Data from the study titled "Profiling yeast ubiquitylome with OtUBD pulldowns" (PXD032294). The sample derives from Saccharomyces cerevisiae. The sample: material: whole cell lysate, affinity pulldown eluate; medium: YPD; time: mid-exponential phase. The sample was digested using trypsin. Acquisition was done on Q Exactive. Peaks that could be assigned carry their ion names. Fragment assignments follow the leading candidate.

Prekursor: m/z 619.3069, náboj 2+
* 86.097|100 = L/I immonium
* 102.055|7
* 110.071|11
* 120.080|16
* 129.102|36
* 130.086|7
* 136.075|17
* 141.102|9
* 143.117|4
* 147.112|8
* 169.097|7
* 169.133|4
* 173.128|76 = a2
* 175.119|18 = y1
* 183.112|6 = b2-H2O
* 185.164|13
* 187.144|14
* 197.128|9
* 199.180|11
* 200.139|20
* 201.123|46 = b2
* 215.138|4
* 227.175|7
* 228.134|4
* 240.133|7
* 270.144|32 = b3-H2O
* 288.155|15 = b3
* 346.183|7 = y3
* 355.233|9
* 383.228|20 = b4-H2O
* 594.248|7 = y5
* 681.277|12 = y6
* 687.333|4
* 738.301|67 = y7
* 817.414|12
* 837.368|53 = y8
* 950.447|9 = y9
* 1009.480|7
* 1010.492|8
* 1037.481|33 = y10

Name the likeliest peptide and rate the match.
SISIVGSC[Methylthio]VGNR
Confidence: 0.99
Other contenders: none